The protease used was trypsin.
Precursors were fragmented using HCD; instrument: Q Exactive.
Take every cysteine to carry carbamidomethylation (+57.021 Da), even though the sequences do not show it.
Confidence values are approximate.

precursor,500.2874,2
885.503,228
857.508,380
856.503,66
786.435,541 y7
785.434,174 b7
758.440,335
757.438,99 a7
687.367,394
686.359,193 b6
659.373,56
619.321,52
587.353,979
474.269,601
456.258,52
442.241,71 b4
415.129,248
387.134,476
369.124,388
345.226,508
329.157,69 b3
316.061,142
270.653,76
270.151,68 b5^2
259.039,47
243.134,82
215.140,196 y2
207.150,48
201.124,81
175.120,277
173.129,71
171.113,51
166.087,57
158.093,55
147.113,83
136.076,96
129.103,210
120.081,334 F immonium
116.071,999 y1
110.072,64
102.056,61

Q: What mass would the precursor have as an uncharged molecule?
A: In daltons, 998.560, from (m/z − 1.00728) × 2.

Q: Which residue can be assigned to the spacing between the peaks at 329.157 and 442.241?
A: The difference is 113.084, which corresponds to leucine or isoleucine (L/I), residue mass 113.084.

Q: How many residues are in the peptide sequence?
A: Length: 9 residues.

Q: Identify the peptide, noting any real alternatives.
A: RGDLPFVVP
Confidence: very high, 99%

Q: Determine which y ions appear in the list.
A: y1, y2 and y7.